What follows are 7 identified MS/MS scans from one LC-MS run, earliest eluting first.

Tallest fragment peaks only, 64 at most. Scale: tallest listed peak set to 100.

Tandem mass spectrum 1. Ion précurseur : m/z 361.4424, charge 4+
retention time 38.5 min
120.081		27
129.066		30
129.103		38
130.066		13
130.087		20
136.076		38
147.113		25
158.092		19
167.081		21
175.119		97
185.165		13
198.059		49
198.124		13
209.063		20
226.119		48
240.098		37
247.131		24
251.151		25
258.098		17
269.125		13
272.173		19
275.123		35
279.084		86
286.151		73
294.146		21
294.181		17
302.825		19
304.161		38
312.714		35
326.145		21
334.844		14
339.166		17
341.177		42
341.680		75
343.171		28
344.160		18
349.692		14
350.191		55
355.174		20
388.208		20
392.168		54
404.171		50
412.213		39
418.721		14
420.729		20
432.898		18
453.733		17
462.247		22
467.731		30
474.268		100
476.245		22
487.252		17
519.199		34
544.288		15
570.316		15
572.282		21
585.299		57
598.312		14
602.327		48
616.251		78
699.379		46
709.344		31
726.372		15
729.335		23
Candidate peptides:
- EQVLHHPQLGER (prob. 99%)
Peak identities:
175.12: y1 +R
304.16: y2 +E
474.27: y4 +LG
602.33: y5 +Q
699.38: y6 +P
350.19: y6++
418.72: y7++ +H
487.25: y8++ +H
158.09: y1-NH3
286.15: y2-H2O
343.17: y3-H2O
344.16: y3-NH3
585.30: y5-NH3
341.68: y6-NH3++
240.10: b2-H2O
339.17: b3-H2O
726.37: b6-H2O
412.21: b7-H2O++
476.25: b8-H2O++
388.21: internal-LHH

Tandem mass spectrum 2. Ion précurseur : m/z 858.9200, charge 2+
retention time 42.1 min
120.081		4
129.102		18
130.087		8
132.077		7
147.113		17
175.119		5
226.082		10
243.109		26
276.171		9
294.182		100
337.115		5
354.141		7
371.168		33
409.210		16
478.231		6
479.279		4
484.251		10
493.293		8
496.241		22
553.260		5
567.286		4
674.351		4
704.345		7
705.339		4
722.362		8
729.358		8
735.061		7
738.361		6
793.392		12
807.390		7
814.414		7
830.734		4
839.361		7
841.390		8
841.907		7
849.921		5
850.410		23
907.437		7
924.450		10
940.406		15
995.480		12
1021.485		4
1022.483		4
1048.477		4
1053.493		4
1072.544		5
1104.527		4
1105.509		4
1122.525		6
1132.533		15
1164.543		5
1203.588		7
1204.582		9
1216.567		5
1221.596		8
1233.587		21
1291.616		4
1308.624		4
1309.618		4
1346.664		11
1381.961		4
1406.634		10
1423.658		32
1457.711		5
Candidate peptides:
- NQQITHANNTVSN[Deamidated]FK (prob. 99%)
Peak identities:
147.11: y1 +K
294.18: y2 +F
409.21: y3 +N[Deamidated]
496.24: y4 +S
924.45: y8
995.48: y9 +A
1132.53: y10 +H
1233.59: y11 +T
1346.66: y12 +I
243.11: b2 +NQ
371.17: b3 +Q
484.25: b4 +I
722.36: b6 +TH
793.39: b7 +A
907.44: b8 +N
1021.49: b9 +N
1122.53: b10 +T
1221.60: b11 +V
1308.62: b12 +S
1423.66: b13 +N[Deamidated]
129.10: y1-H2O
130.09: y1-NH3
276.17: y2-H2O
478.23: y4-H2O
1216.57: y11-NH3
1457.71: y13-NH3
729.36: y13-NH3++
226.08: b2-NH3
354.14: b3-NH3
567.29: b5-H2O
704.35: b6-H2O
705.34: b6-NH3
1104.53: b10-H2O
1105.51: b10-NH3
553.26: b10-NH3++
1203.59: b11-H2O
1204.58: b11-NH3
1291.62: b12-NH3
1406.63: b13-NH3
849.92: precursor-H2O++
850.41: precursor-NH3++
120.08: F immonium
1022.48: b9 iso1
1309.62: b12 iso1

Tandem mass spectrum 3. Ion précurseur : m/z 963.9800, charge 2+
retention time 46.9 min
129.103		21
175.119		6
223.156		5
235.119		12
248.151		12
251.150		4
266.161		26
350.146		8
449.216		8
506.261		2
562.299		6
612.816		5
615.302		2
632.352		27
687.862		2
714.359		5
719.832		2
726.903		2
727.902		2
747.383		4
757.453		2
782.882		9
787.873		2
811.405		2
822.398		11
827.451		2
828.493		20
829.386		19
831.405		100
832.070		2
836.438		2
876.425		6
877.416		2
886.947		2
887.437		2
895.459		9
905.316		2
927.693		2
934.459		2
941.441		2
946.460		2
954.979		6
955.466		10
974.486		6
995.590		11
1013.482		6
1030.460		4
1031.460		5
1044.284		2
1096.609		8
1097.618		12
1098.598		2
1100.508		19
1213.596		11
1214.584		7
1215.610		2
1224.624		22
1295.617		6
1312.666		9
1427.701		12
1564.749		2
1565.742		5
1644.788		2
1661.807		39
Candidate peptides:
- HKPHDVISHEDGTLWR (prob. 99%)
Peak identities:
175.12: y1 +R
632.35: y5
747.38: y6 +D
876.43: y7 +E
1013.48: y8 +H
1100.51: y9 +S
1213.60: y10 +I
1312.67: y11 +V
1427.70: y12 +D
1564.75: y13 +H
782.88: y13++
1661.81: y14 +P
831.41: y14++
895.46: y15++ +K
266.16: b2 +HK
615.30: b5 +PHD
714.36: b6 +V
827.45: b7 +I
1295.62: b11
1644.79: y14-NH3
822.40: y14-H2O++
886.95: y15-NH3++
248.15: b2-H2O
954.98: precursor-H2O++
955.47: precursor-NH3++
235.12: internal-PH
350.15: internal-PHD
449.22: internal-PHDV
562.30: internal-PHDVI

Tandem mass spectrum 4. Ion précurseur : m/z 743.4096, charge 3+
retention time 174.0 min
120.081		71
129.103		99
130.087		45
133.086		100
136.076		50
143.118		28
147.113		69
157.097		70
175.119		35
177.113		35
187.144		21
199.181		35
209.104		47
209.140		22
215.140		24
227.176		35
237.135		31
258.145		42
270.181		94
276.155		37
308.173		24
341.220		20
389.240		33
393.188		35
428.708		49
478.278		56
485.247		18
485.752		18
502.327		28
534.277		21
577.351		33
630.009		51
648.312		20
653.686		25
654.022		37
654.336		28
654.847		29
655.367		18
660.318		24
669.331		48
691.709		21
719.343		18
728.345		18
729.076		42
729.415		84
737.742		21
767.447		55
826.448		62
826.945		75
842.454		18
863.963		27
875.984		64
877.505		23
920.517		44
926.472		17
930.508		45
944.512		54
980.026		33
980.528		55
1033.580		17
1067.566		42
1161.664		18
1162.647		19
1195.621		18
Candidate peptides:
- [Carbamyl]-LLAHVTLELQHYHQLLEK (prob. 99%)
Peak identities:
147.11: y1 +K
276.16: y2 +E
389.24: y3 +L
502.33: y4 +L
767.45: y6 +HQ
930.51: y7 +Y
1067.57: y8 +H
1195.62: y9 +Q
654.85: y10++ +L
826.45: y13++ +TLE
875.98: y14++ +V
944.51: y15++ +H
630.01: y15+++
980.03: y16++ +A
653.69: y16+++
157.10: b1 +[Carbamyl]-L
270.18: b2 +L
341.22: b3 +A
478.28: b4 +H
577.35: b5 +V
920.52: b8 +TLE
1161.66: b10 +LQ
863.96: b14++
130.09: y1-NH3
258.15: y2-H2O
129.10: a1
737.74: precursor-NH3+++
187.14: internal-TL-CO
199.18: internal-LL-CO
209.10: internal-AH
209.14: internal-HV-CO
215.14: internal-TL
227.18: internal-LL
237.14: internal-HV
308.17: internal-AHV
136.08: Y immonium
654.02: y16+++ iso1
826.95: y13++ iso1
980.53: y16++ iso1

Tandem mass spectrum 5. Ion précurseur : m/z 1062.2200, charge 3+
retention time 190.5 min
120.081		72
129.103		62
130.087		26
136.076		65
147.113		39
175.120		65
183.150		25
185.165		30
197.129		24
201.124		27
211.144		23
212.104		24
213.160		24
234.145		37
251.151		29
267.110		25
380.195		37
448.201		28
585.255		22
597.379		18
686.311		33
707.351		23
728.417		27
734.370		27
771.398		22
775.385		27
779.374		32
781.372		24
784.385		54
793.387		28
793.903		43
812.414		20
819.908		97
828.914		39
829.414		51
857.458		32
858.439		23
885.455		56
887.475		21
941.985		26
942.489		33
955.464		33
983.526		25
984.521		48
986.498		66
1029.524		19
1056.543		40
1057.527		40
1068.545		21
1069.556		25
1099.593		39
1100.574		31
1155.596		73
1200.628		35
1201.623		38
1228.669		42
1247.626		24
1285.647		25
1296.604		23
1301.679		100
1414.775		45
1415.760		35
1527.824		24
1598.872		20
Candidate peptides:
- FYHHTISGIVGNSATALLTTIEEMHLLSK via the M+1 peak (prob. 90%)
Peak identities:
147.11: y1 +K
234.15: y2 +S
597.38: y5 +HLL
728.42: y6 +M
857.46: y7 +E
986.50: y8 +E
1099.59: y9 +I
1200.63: y10 +T
1301.68: y11 +T
1414.78: y12 +L
1527.82: y13 +L
1598.87: y14 +A
448.20: b3 +FYH
585.26: b4 +H
686.31: b5 +T
1056.54: b9
1155.60: b10 +V
707.35: b13++ +GNS
793.39: b15++ +AT
828.91: b16++ +A
885.46: b17++ +L
941.99: b18++ +L
129.10: y1-H2O
130.09: y1-NH3
781.37: b6-H2O
784.39: b15-H2O++
819.91: b16-H2O++
983.53: b19-H2O++
1285.65: b24-NH3++
185.17: internal-IV-CO
201.12: internal-IS
213.16: internal-IV
251.15: internal-HL
120.08: F immonium
136.08: Y immonium
829.41: b16++ iso1
942.49: b18++ iso1
1201.62: y10 iso1

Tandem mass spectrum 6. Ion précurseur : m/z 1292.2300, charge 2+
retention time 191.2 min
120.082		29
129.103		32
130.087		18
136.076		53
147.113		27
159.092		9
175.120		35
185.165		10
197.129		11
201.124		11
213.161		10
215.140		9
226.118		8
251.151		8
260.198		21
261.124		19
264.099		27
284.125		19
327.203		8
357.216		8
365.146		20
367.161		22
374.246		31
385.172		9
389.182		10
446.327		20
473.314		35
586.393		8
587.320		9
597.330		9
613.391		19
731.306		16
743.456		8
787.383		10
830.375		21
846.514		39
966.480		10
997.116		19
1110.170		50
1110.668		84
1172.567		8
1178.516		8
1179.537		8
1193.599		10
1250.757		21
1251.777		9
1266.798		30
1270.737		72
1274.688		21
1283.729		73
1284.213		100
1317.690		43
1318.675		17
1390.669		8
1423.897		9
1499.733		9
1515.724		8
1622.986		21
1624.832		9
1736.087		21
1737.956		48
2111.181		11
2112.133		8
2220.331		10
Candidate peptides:
- [Carbamyl]-GYTPEGTVLTVRPPLLPYIVNIK (prob. 99%)
Peak identities:
147.11: y1 +K
260.20: y2 +I
374.25: y3 +N
473.31: y4 +V
586.39: y5 +I
846.51: y7 +PY
1266.80: y11
1622.99: y14 +TVR
1736.09: y15 +L
997.12: y18++ +GTV
1110.17: y20++ +PE
264.10: b2 +[Carbamyl]-GY
365.15: b3 +T
1317.69: b12
1737.96: b16
2111.18: b19 +PYI
129.10: y1-H2O
130.09: y1-NH3
357.22: y3-NH3
731.31: b7-H2O
830.38: b8-H2O
1283.73: precursor-NH3++
185.17: internal-VL-CO
197.13: internal-LT-H2O
201.12: internal-TV
213.16: internal-VL
215.14: internal-LT
261.12: internal-PY
284.13: internal-PEG
327.20: internal-IVN
385.17: internal-TPEG
587.32: internal-PYIVN
597.33: internal-PEGTVL
136.08: Y immonium
1110.67: y20++ iso1

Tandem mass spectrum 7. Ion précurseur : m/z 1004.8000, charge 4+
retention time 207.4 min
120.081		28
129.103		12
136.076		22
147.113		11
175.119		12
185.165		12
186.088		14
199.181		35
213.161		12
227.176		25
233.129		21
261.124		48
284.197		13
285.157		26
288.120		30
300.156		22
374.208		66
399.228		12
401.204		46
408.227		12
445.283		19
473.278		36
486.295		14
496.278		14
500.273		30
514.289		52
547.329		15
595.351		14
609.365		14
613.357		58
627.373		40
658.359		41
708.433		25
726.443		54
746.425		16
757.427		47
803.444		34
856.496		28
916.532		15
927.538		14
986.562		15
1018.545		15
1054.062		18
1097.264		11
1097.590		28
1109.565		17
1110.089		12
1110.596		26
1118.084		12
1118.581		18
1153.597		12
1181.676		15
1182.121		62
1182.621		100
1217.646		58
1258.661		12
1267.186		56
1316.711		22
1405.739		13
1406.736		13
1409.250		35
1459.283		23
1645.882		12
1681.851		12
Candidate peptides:
- ILTDALVPYLVGQVVAGAQALQLFESHAGHLGPQLFNK via the M+1 peak (prob. 90%)
Peak identities:
147.11: y1 +K
408.23: y3 +FN
746.43: y6 +PQL
803.44: y7 +G
916.53: y8 +L
1405.74: y13
1681.85: y15 +FE
1018.55: y18++ +LQL
1054.06: y19++ +A
1118.08: y20++ +Q
1153.60: y21++ +A
1182.12: y22++ +G
1217.65: y23++ +A
1267.19: y24++ +V
1316.71: y25++ +V
1409.25: y27++ +GQ
1097.26: y31+++
227.18: b2 +IL
514.29: b5 +TDA
627.37: b6 +L
726.44: b7 +V
986.56: b9 +PY
129.10: y1-H2O
1109.57: y20-NH3++
1258.66: y24-NH3++
496.28: b5-H2O
609.37: b6-H2O
708.43: b7-H2O
199.18: a2
486.30: a5
185.17: internal-LV-CO
186.09: internal-GQ
213.16: internal-LV
233.13: internal-PY-CO
261.12: internal-PY
284.20: internal-ALV
285.16: internal-VGQ
288.12: internal-TDA
300.16: internal-DAL
374.21: internal-PYL
399.23: internal-DALV
401.20: internal-LTDA
473.28: internal-LVPY
658.36: internal-PYLVGQ
120.08: F immonium
136.08: Y immonium
1097.59: y31+++ iso1
1118.58: y20++ iso1
1182.62: y22++ iso1
1406.74: y13 iso1

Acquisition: Material from Homo sapiens was analysed. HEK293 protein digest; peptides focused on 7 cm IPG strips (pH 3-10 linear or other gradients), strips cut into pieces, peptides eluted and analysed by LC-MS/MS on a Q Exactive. Experimental condition: run type: fraction series; strain: HEK293; material: cells; dose: 250 µg peptide; fraction: 05. Proteins were proteolysed with trypsin. The data were collected using HCD fragmentation.